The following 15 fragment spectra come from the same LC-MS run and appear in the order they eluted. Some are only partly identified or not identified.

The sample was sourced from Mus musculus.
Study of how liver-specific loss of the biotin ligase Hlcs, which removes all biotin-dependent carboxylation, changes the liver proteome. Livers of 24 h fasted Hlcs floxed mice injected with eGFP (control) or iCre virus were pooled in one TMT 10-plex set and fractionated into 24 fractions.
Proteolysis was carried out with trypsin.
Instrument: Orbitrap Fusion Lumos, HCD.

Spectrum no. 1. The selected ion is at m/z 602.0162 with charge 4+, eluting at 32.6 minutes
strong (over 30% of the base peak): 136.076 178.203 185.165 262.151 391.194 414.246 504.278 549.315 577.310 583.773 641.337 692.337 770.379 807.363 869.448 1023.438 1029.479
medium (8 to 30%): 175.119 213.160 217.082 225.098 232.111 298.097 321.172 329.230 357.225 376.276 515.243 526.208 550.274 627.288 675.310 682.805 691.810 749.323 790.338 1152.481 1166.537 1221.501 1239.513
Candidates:
- RSIGYDDTDESHC[+57.0215]VEHIESR [high, 99%]
Mods: carbamidomethylation on C13
Calculated monoisotopic mass: 2404.0350 Da
Intensity explained: 90%
Protein match: Perilipin-2 (Plin2, P43883)
Interpreted peaks: 136.076 = imm. Y; 175.119 = y1; 217.082 = int DT; 225.098 = int SH; 262.151 = y2; 298.097 = int HC[+57.0215]; 321.172 = y5^2; 329.230 = a3; 357.225 = b3; 391.194 = y3; 414.246 = b4; 504.278 = y4; 515.243 = y8^2; 526.208 = int HC[+57.0215]VE; 549.315 = a5; 577.310 = b5; 583.773 = y9^2; 627.288 = y10^2; 641.337 = y5; 675.310 = b6-17; 682.805 = y11-18^2; 691.810 = y11^2; 692.337 = b6; 749.323 = y12^2; 770.379 = y6; 790.338 = b7-17; 807.363 = b7; 869.448 = y7; 1023.438 = b9; 1029.479 = y8; 1152.481 = b10; 1166.537 = y9; 1221.501 = b11-18; 1239.513 = b11

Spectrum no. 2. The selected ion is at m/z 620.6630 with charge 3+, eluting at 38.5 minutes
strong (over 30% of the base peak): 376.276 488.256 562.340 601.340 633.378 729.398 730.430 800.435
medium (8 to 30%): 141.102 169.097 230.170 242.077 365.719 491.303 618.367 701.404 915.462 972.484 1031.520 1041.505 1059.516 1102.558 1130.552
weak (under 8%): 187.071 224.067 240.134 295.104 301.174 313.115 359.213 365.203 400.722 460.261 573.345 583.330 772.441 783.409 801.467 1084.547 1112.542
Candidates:
- [+229.1629]-EELQAN[+0.9840]GSAPAADK[+229.1629] [high, 99%]
Mods: a TMT 6/10/11-plex tag on the N-terminus, deamidation on N6 and a TMT 6/10/11-plex tag on K14
Calculated monoisotopic mass: 1858.9678 Da
Intensity explained: 94%
Protein match: Myristoylated alanine-rich C-kinase substrate (Marcks, P26645)
Interpreted peaks: 141.102 = int AP-28; 169.097 = int AP; 187.071 = int AN[+0.9840]; 230.170 = intact tag; 240.134 = int APA; 359.213 = b1; 365.719 = y5^2; 376.276 = y1; 460.261 = a2; 488.256 = b2; 491.303 = y2; 562.340 = y3; 573.345 = a3; 583.330 = b3-18; 601.340 = b3; 633.378 = y4; 701.404 = a4; 729.398 = b4; 730.430 = y5; 772.441 = a5; 783.409 = b5-17; 800.435 = b5; 801.467 = y6; 915.462 = b6; 972.484 = b7; 1031.520 = a8; 1041.505 = b8-18; 1059.516 = b8; 1102.558 = a9; 1112.542 = b9-18; 1130.552 = b9

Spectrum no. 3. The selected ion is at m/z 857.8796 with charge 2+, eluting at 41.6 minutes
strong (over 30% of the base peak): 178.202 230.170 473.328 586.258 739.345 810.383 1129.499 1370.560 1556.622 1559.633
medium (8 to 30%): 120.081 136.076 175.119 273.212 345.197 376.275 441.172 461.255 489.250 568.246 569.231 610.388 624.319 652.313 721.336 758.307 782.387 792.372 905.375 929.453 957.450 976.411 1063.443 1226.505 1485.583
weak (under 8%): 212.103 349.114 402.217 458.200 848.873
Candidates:
- [+229.1629]-DGSYSAFGDQN[-17.0265]GER [medium, 70%]
Interpreted peaks: 120.081 = imm. F; 136.076 = imm. Y; 175.119 = y1; 230.170 = intact tag; 345.197 = b1; 402.217 = b2; 441.172 = y4-17; 458.200 = y4; 461.255 = a3; 489.250 = b3; 568.246 = y5-18; 569.231 = y5-17; 586.258 = y5; 624.319 = a4; 652.313 = b4; 721.336 = b5-18; 739.345 = b5; 758.307 = y7; 782.387 = a6; 792.372 = b6-18; 810.383 = b6; 848.873 = precursor-18^2; 905.375 = y8; 929.453 = a7; 957.450 = b7; 976.411 = y9; 1063.443 = y10; 1129.499 = b9; 1226.505 = y11; 1370.560 = y13

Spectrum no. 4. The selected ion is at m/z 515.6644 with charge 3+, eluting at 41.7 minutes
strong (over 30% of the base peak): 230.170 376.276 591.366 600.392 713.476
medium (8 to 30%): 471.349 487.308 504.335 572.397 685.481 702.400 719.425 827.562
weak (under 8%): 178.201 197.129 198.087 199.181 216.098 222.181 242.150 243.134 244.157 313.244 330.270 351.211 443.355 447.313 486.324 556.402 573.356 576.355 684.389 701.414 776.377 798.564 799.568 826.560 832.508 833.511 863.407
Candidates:
- K[+229.1629]LEIIQSQK[+229.1629] [fairly high, 95%]
Mods: a TMT 6/10/11-plex tag on K1 and a TMT 6/10/11-plex tag on K9
Calculated monoisotopic mass: 1543.9703 Da
Intensity explained: 91%
Protein match: Tyrosine-protein phosphatase non-receptor type 6 (Ptpn6, P29351)
Interpreted peaks: 198.087 = int QS-18; 216.098 = int QS; 230.170 = intact tag; 242.150 = int IQ; 243.134 = int LE; 244.157 = y2-17^2; 330.270 = a1; 351.211 = y4-18^2; 376.276 = y1; 443.355 = a2; 471.349 = b2; 486.324 = y2-18; 487.308 = y2-17; 504.335 = y2; 572.397 = a3; 573.356 = y3-18; 576.355 = b8-18^2; 591.366 = y3; 600.392 = b3; 685.481 = a4; 701.414 = y4-18; 702.400 = y4-17; 713.476 = b4; 719.425 = y4; 798.564 = a5; 826.560 = b5; 832.508 = y5; 833.511 = y5+i

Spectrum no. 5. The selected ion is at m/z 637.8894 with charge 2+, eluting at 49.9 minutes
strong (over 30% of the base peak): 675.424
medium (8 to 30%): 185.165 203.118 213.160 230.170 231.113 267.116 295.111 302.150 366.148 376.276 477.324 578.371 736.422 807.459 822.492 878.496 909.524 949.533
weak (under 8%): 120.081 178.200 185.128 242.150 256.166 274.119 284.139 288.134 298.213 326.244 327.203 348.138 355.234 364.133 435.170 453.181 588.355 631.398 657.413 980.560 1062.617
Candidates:
- VLLAAAVC[+57.0215]TK[+229.1629] [high, 99%]
Mods: carbamidomethylation on C8 and a TMT 6/10/11-plex tag on K10
Calculated monoisotopic mass: 1273.7631 Da
Intensity explained: 36%
Protein match: Coatomer subunit delta (Arcn1, Q5XJY5)
Interpreted peaks: 185.165 = a2; 213.160 = b2; 230.170 = intact tag; 242.150 = int AAV; 256.166 = int LAA; 298.213 = int LLA; 326.244 = b3; 327.203 = int LAAA; 376.276 = y1; 477.324 = y2; 588.355 = y9^2; 736.422 = y4; 807.459 = y5; 878.496 = y6; 949.533 = y7; 1062.617 = y8

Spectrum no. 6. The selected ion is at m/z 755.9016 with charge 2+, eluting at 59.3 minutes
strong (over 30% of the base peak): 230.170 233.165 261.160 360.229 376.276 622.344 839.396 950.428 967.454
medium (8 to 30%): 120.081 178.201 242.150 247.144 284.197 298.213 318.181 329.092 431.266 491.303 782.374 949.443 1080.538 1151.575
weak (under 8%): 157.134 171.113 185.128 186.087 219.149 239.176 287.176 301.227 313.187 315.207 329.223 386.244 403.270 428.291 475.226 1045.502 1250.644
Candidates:
- LFVALQGC[+57.0215]MDK[+229.1629] [high, 99%]
Mods: carbamidomethylation on C8 and a TMT 6/10/11-plex tag on K11
Calculated monoisotopic mass: 1509.7886 Da
Intensity explained: 93%
Protein match: Very long-chain specific acyl-CoA dehydrogenase, mitochondrial (Acadvl, P50544)
Interpreted peaks: 120.081 = imm. F; 157.134 = int AL-28; 171.113 = int VA; 185.128 = int AL; 186.087 = int QG; 219.149 = int FV-28; 230.170 = intact tag; 233.165 = a2; 242.150 = int LQ; 247.144 = int FV; 261.160 = b2; 284.197 = int VAL; 313.187 = int ALQ; 318.181 = int FVA; 360.229 = b3; 376.276 = y1; 403.270 = a4; 431.266 = b4; 475.226 = y6-18^2; 491.303 = y2; 622.344 = y3; 782.374 = y4; 839.396 = y5; 949.443 = y6-18; 950.428 = y6-17; 967.454 = y6; 1080.538 = y7; 1151.575 = y8; 1250.644 = y9

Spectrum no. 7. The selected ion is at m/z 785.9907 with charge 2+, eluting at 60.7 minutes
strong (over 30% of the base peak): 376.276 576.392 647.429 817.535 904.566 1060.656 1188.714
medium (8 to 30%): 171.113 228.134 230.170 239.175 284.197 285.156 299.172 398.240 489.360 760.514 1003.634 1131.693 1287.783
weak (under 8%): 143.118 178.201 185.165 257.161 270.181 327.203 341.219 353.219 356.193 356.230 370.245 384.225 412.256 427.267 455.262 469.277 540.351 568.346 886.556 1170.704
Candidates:
- VAIVGAGVSGLASIK[+229.1629] [high, 99%]
Mods: a TMT 6/10/11-plex tag on K15
Calculated monoisotopic mass: 1569.9657 Da
Intensity explained: 84%
Interpreted peaks: 143.118 = a2; 171.113 = b2; 228.134 = int VGA; 230.170 = intact tag; 270.181 = int IVG; 284.197 = b3; 285.156 = int VGAG; 341.219 = int AIVG; 376.276 = y1; 489.360 = y2; 540.351 = a7; 568.346 = b7; 576.392 = y3; 647.429 = y4; 760.514 = y5; 817.535 = y6; 886.556 = y7-18; 904.566 = y7; 1003.634 = y8; 1060.656 = y9; 1131.693 = y10; 1170.704 = y11-18; 1188.714 = y11; 1287.783 = y12

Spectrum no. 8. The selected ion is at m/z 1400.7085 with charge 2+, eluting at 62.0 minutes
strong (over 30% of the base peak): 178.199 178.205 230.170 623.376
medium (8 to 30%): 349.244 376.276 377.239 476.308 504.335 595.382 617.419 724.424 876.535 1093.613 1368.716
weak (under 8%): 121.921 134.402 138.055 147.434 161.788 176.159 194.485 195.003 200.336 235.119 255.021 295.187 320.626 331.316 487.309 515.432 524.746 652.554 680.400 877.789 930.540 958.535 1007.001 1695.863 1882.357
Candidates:
- [+229.1629]-FVFTPHM[+15.9949]EAEC[+57.0215]LSESTALQK[+229.1629] as its M+1 isotope [fairly high, 90%]
Mods: a TMT 6/10/11-plex tag on the N-terminus, oxidation on M7, carbamidomethylation on C11 and a TMT 6/10/11-plex tag on K20
Calculated monoisotopic mass: 2798.4025 Da
Intensity explained: 44%
Protein match: Fatty acid synthase (Fasn, P19096)
Interpreted peaks: 230.170 = intact tag; 349.244 = a1; 376.276 = y1; 377.239 = b1; 476.308 = b2; 487.309 = y2-17; 504.335 = y2; 595.382 = a3; 617.419 = y3; 623.376 = b3; 724.424 = b4; 876.535 = y6; 930.540 = a6; 958.535 = b6

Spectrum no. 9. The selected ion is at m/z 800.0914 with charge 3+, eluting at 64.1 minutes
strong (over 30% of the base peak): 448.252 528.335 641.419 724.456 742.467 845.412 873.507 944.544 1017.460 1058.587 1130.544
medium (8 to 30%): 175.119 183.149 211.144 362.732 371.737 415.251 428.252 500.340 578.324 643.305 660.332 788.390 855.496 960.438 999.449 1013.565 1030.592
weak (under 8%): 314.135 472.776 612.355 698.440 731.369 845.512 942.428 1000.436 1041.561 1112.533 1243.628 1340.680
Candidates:
- [+229.1629]-GQILTMANPIIGN[+0.9840]GGAPDTTAR [high, 99%]
Mods: a TMT 6/10/11-plex tag on the N-terminus and deamidation on N13
Calculated monoisotopic mass: 2397.2525 Da
Intensity explained: 91%
Protein match: Carbamoyl-phosphate synthase [ammonia], mitochondrial (Cps1, Q8C196)
Interpreted peaks: 175.119 = y1; 183.149 = int PI-28; 211.144 = int PI; 314.135 = int PDT; 415.251 = b2; 448.252 = y4; 500.340 = a3; 528.335 = b3; 641.419 = b4; 643.305 = y6-17; 660.332 = y6; 724.456 = b5-18; 731.369 = y7; 742.467 = b5; 788.390 = y8; 845.412 = y9; 845.512 = a6; 855.496 = b6-18; 873.507 = b6; 942.428 = y10-18; 944.544 = b7; 960.438 = y10; 999.449 = y11-18; 1000.436 = y11-17; 1017.460 = y11; 1030.592 = a8; 1041.561 = b8-17; 1058.587 = b8; 1112.533 = y12-18; 1130.544 = y12; 1243.628 = y13; 1340.680 = y14

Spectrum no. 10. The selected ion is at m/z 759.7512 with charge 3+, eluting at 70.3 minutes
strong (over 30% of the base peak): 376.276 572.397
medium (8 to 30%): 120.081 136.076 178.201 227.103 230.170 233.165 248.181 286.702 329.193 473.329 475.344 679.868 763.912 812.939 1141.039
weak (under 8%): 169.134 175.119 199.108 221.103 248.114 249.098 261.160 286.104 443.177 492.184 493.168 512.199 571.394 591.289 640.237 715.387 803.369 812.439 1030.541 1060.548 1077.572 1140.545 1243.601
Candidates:
- FLLGNLTGFNPETDSVPVK[+229.1629] [medium, 80%]
Interpreted peaks: 120.081 = imm. F; 199.108 = int PE-28; 227.103 = int PE; 230.170 = intact tag; 233.165 = a2; 261.160 = b2; 286.702 = y3^2; 376.276 = y1; 443.177 = int PETD; 475.344 = y2; 572.397 = y3; 1060.548 = b10-17; 1077.572 = b10

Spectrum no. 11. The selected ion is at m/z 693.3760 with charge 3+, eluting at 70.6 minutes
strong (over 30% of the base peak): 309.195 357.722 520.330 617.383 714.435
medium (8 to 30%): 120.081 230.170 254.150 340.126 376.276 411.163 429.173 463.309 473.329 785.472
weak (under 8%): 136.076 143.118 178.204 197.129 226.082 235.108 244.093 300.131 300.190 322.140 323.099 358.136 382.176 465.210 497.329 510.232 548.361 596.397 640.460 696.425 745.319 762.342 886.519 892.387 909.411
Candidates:
- ENNAVYAFLGLTAPPGSK[+229.1629] [high, 99%]
Mods: a TMT 6/10/11-plex tag on K18
Calculated monoisotopic mass: 2077.1047 Da
Intensity explained: 87%
Protein match: Adapter Sh3bgrl (Sh3bgrl, Q9JJU8)
Interpreted peaks: 120.081 = imm. F; 136.076 = imm. Y; 226.082 = b2-18; 230.170 = intact tag; 235.108 = int YA; 244.093 = b2; 300.131 = int NNA; 300.190 = y4-18^2; 309.195 = y4^2; 340.126 = b3-18; 357.722 = y5^2; 358.136 = b3; 376.276 = y1; 382.176 = int YAF; 411.163 = b4-18; 429.173 = b4; 463.309 = y2; 510.232 = b5-18; 520.330 = y3; 617.383 = y4; 696.425 = y5-18; 714.435 = y5; 745.319 = b7-17; 762.342 = b7; 785.472 = y6; 886.519 = y7; 892.387 = b8-17; 909.411 = b8

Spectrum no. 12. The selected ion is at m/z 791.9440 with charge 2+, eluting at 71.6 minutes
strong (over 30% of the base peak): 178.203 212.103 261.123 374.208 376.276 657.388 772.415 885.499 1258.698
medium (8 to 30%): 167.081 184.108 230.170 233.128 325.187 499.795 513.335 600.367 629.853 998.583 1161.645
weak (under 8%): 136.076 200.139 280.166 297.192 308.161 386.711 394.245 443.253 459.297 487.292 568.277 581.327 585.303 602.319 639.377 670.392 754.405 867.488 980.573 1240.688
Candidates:
- [+229.1629]-AWDIGVSTM[+15.9949]K[+229.1629] as its M+1 isotope [low, 45%]
Interpreted peaks: 230.170 = intact tag; 376.276 = y1; 459.297 = a2; 487.292 = b2; 602.319 = b3; 867.488 = y6; 980.573 = y7

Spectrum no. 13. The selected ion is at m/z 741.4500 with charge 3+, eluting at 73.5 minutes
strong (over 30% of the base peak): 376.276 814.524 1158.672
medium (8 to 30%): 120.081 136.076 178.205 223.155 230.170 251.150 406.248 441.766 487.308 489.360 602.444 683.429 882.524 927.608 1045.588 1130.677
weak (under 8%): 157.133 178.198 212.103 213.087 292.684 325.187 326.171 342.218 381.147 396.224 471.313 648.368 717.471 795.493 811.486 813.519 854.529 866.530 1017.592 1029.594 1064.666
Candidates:
- [+229.1629]-GLAP[+15.9949]VQAYLHIPDIIK[+229.1629] [low, 55%]
Interpreted peaks: 136.076 = imm. Y; 213.087 = int PD; 223.155 = int LH-28; 230.170 = intact tag; 251.150 = int LH; 326.171 = int IPD; 376.276 = y1; 471.313 = b3; 489.360 = y2; 602.444 = y3; 648.368 = b10^2; 683.429 = b5; 717.471 = y4; 811.486 = b6; 814.524 = y5; 854.529 = a7; 882.524 = b7; 927.608 = y6; 1017.592 = a8; 1045.588 = b8; 1064.666 = y7; 1130.677 = a9; 1158.672 = b9

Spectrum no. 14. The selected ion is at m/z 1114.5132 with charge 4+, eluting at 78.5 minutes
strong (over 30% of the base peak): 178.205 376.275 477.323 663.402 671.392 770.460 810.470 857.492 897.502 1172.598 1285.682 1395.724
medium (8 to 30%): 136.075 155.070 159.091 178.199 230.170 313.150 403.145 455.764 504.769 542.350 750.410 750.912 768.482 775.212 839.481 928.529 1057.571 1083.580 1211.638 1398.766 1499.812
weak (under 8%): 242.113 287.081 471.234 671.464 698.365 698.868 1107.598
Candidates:
- [+229.1629]-VNVEVSAEDLLTC[+57.0215]C[+57.0215]GIQC[+57.0215]GDGC[+57.0215]N[+0.9840]GGYPSGAWSFWTK[+229.1629] as its M+1 isotope [fairly high, 85%]
Mods: a TMT 6/10/11-plex tag on the N-terminus, carbamidomethylation on C13, carbamidomethylation on C14, carbamidomethylation on C18, carbamidomethylation on C22, deamidation on N23 and a TMT 6/10/11-plex tag on K36
Calculated monoisotopic mass: 4453.0165 Da
Intensity explained: 84%
Protein match: Cathepsin B (Ctsb, P10605)
Interpreted peaks: 136.075 = imm. Y; 159.091 = imm. W; 230.170 = intact tag; 242.113 = int PSG; 313.150 = int PSGA; 376.275 = y1; 403.145 = int SAED; 477.323 = y2; 542.350 = b3; 663.402 = y3; 671.392 = b4; 698.365 = y10^2; 698.868 = y10^2+i; 770.460 = b5; 810.470 = y4; 839.481 = b6-18; 857.492 = b6; 897.502 = y5; 928.529 = b7; 1057.571 = b8; 1083.580 = y6; 1172.598 = b9; 1211.638 = y8; 1285.682 = b10; 1395.724 = y10; 1398.766 = b11; 1499.812 = b12

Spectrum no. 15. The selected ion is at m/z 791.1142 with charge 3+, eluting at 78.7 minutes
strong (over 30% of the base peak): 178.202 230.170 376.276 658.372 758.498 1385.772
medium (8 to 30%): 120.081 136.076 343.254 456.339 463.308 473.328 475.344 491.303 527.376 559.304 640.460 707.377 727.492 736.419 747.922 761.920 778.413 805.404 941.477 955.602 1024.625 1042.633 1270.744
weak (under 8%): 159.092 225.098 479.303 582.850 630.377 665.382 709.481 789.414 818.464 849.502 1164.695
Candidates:
- [+229.1629]-LIALSIDSVEDHLAW[+15.9949]SK[+229.1629] [medium, 75%]
Interpreted peaks: 159.092 = imm. W; 230.170 = intact tag; 343.254 = b1; 376.276 = y1; 456.339 = b2; 463.308 = y2; 527.376 = b3; 640.460 = b4; 665.382 = y3; 709.481 = b5-18; 727.492 = b5; 736.419 = y4; 761.920 = b12^2; 818.464 = b13^2; 849.502 = y5; 955.602 = b7; 1024.625 = b8-18; 1042.633 = b8; 1270.744 = b10; 1385.772 = b11